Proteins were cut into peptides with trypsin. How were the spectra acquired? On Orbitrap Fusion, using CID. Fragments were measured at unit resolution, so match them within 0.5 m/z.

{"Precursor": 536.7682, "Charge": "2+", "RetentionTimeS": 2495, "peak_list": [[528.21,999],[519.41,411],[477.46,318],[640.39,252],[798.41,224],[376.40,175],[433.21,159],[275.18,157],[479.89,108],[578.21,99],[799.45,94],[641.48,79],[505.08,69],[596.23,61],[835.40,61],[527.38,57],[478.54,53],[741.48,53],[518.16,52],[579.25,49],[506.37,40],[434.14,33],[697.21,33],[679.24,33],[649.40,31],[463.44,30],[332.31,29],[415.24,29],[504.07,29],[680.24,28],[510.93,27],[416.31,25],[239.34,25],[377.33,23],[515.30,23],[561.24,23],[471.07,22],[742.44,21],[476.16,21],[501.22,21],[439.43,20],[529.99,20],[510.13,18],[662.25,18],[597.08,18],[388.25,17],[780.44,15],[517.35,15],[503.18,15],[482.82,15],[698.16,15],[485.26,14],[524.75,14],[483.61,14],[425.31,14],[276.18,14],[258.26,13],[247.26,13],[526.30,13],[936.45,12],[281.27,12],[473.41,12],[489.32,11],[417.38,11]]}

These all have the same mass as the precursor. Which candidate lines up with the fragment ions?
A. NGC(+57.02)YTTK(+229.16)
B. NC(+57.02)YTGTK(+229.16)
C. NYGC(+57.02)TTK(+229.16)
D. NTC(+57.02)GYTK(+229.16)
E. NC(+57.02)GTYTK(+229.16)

NC(+57.02)GTYTK(+229.16), labeled E.

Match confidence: firm
Peaks accounted for: [(275.18, "b2"), (332.31, "b3"), (376.40, "y1"), (377.33, "y1 M+1"), (415.24, "b4-H2O"), (433.21, "b4"), (434.14, "b4 M+1"), (477.46, "y2"), (478.54, "y2 M+1"), (479.89, "y6²⁺"), (528.21, "p-H2O²⁺"), (578.21, "b5-H2O"), (596.23, "b5"), (597.08, "b5 M+1"), (640.39, "y3"), (641.48, "y3 M+1"), (679.24, "b6-H2O"), (697.21, "b6"), (698.16, "b6 M+1"), (741.48, "y4"), (742.44, "y4 M+1"), (798.41, "y5"), (799.45, "y5 M+1")]